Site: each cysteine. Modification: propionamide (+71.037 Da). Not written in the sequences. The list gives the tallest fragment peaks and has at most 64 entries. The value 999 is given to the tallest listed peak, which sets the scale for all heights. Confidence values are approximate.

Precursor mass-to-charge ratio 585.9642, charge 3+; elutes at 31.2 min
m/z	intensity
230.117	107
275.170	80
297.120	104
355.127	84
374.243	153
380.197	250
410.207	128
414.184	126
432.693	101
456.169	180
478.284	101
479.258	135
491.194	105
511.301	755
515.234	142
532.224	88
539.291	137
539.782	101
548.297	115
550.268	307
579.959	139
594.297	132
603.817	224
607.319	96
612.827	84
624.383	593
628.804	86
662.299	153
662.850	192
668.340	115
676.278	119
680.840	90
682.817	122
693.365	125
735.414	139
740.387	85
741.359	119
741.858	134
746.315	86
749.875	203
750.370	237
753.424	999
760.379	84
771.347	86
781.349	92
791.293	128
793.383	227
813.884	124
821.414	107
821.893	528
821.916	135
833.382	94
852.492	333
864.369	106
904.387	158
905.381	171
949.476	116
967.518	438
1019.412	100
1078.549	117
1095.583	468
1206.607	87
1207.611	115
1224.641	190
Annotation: [(275.170, "y2"), (374.243, "y3"), (511.301, "y4"), (624.383, "y5"), (753.424, "y6"), (852.492, "y7"), (967.518, "y8"), (1095.583, "y9"), (548.297, "y9^2+"), (662.850, "y11^2+"), (749.875, "y12^2+"), (793.383, "y13^2+"), (821.893, "y14^2+"), (904.387, "b8"), (741.359, "b13^2+"), (735.414, "y6-H2O"), (1078.549, "y9-NH3"), (539.291, "y9-H2O^2+"), (539.782, "y9-NH3^2+"), (1206.607, "y10-NH3"), (603.817, "y10-NH3^2+"), (414.184, "b4-H2O"), (515.234, "b5-H2O"), (771.347, "b7-H2O"), (682.817, "b12-H2O^2+"), (579.959, "precursor-H2O^3+"), (380.197, "int. ELH"), (491.194, "int. SCTQ"), (532.224, "int. CTQQ"), (741.858, "b13^2+ isotope"), (750.370, "y12^2+ isotope"), (1207.611, "y10-NH3 isotope")]
Candidates, best first:
1. IGSCTQQDVELHVQK (99%)
PTMs: only the fixed ones
Calculated mass: 1754.8621 Da
Precursor mass error: +4.9 ppm
Taxon: Homo sapiens
Observed mass: 1754.871 Da

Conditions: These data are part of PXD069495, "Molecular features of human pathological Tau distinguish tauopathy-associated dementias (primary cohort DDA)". The sample comes from Homo sapiens. Conditions of this sample: material: cerebral cortex; clinical group: chronic traumatic encephalopathy; extract: sarkosyl-insoluble fraction. The enzyme used for digestion was trypsin. The experiment used timsTOF Pro as its mass spectrometer.